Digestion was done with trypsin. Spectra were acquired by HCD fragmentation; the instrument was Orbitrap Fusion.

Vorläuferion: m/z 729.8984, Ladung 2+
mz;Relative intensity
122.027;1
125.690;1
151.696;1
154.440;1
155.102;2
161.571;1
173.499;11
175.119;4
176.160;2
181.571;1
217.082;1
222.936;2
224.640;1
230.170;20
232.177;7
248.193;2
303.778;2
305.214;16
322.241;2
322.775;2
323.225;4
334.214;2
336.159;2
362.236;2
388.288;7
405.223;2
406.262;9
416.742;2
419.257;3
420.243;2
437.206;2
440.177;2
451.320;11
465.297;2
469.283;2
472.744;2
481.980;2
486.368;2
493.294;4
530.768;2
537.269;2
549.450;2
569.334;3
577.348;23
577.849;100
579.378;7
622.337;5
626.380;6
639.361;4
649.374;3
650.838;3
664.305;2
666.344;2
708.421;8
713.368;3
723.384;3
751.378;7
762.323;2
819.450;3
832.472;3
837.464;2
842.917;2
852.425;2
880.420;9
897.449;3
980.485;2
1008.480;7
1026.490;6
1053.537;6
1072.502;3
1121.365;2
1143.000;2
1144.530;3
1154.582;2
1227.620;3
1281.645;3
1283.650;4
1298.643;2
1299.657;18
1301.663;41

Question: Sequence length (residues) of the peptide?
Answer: Number of residues: 7.

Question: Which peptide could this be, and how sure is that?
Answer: [TMTpro]-TSEEEQK[TMTpro] - very strong

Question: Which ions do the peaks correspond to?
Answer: tag ion 305.214 | b1 406.262 | y1 451.320 | a2 465.297 | b2 493.294 | y2 579.378 | b3 622.337 | y3 708.421 | a4 723.384 | b4 751.378 | y4-H2O 819.450 | y4 837.464 | a5 852.425 | b5 880.420 | a6 980.485 | b6 1008.480 | y6 1053.537

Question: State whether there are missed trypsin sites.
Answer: Zero missed sites.

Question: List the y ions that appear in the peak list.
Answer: y1, y2, y3, y4 and y6.